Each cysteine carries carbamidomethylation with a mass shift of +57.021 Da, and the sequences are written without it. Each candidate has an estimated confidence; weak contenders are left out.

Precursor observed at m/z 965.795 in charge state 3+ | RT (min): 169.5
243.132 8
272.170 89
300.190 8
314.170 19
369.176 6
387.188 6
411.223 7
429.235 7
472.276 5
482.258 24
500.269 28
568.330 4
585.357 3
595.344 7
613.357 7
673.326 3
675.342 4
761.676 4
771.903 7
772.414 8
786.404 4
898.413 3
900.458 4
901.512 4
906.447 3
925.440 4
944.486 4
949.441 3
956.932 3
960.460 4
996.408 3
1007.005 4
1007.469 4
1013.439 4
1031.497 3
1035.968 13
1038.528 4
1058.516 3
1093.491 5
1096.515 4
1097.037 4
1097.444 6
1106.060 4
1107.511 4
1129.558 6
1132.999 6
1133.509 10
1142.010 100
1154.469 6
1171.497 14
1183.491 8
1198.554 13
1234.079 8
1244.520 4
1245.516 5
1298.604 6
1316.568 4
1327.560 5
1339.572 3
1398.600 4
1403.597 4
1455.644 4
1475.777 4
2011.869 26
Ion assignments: 272.170 = y2, 786.404 = y7, 944.486 = y9, 1058.516 = y10, 1129.558 = y11, 1007.469 = y19(2+), 1035.968 = y20(2+), 1093.491 = y21(2+), 1142.010 = y22(2+), 1198.554 = y23(2+), 1234.079 = y24(2+), 1298.604 = y25(2+), 300.190 = b3, 429.235 = b4, 500.269 = b5, 613.357 = b6, 898.413 = y16-17(2+), 1132.999 = y22-18(2+), 1133.509 = y22-17(2+), 411.223 = b4-18, 482.258 = b5-18, 595.344 = b6-18, 472.276 = a5, 585.357 = a6, 243.132 = int IE, 314.170 = int IEA
Likeliest peptide: SVIEALPDGGSGLCCHLANSAGTLQDPR
Estimated confidence: 0.90
Chemical formula: C119H195N37O43S2
Intensity explained: 67%
Bonds covered: 12 of 27

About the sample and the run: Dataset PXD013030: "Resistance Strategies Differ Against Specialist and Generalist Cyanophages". Sample conditions: organism: Synechococcus; treatment: cyanophage infection. The digesting enzyme was trypsin. The spectra come from Q Exactive, and fragmentation was by HCD.